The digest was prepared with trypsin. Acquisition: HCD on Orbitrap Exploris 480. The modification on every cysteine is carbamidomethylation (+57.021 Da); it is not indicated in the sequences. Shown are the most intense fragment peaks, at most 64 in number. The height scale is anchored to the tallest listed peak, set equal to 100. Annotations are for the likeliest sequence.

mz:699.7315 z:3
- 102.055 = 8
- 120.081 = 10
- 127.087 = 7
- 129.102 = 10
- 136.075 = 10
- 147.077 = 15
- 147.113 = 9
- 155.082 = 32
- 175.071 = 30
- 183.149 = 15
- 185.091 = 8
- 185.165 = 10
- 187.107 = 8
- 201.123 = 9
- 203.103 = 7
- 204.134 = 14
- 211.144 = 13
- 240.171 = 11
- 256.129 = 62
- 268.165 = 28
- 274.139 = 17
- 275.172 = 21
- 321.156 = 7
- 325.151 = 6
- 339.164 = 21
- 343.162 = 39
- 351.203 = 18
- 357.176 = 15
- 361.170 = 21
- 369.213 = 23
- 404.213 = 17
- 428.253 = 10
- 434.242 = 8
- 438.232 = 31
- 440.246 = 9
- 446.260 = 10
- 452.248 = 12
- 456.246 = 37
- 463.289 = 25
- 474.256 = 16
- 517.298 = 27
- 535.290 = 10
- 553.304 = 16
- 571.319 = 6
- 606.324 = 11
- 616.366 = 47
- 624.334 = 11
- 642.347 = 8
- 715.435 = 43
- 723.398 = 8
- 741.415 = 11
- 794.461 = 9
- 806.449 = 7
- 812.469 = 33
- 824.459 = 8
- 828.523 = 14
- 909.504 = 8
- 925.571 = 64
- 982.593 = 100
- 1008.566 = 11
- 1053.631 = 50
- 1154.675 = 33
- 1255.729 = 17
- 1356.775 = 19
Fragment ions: 147.113 -> y1 +K, 204.134 -> y2 +G, 275.172 -> y3 +A, 404.213 -> y4 +E, 517.298 -> y5 +L, 616.366 -> y6 +V, 715.435 -> y7 +V, 828.523 -> y8 +L, 925.571 -> y9 +P, 463.289 -> y9²⁺, 982.593 -> y10 +G, 1053.631 -> y11 +A, 1154.675 -> y12 +T, 1255.729 -> y13 +T, 1356.775 -> y14 +T, 812.469 -> y17²⁺ +PGI, 175.071 -> b2 +SS, 274.139 -> b3 +V, 361.170 -> b4 +S, 474.256 -> b5 +L, 741.415 -> b8 +PGI, 129.102 -> y1-H2O, 187.107 -> y2-NH3, 256.129 -> b3-H2O, 343.162 -> b4-H2O, 456.246 -> b5-H2O, 553.304 -> b6-H2O, 723.398 -> b8-H2O, 824.459 -> b9-H2O, 147.077 -> a2, 446.260 -> a5, 127.087 -> PG-CO internal, 155.082 -> PG internal, 183.149 -> LP-CO internal, 185.091 -> TT-H2O internal, 201.123 -> SL internal, 203.103 -> TT internal, 211.144 -> LP internal, 268.165 -> LPG internal, 369.213 -> PGIT internal, 102.055 -> immonium E
Suggested sequence: SSVSLPGITTTAGPLVVLEAGK (99%)
PTMs: none
Calculated mass: 2096.1729 Da
Precursor error: -0.1 ppm
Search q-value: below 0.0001
Residues whose order the peaks leave open: P6-I8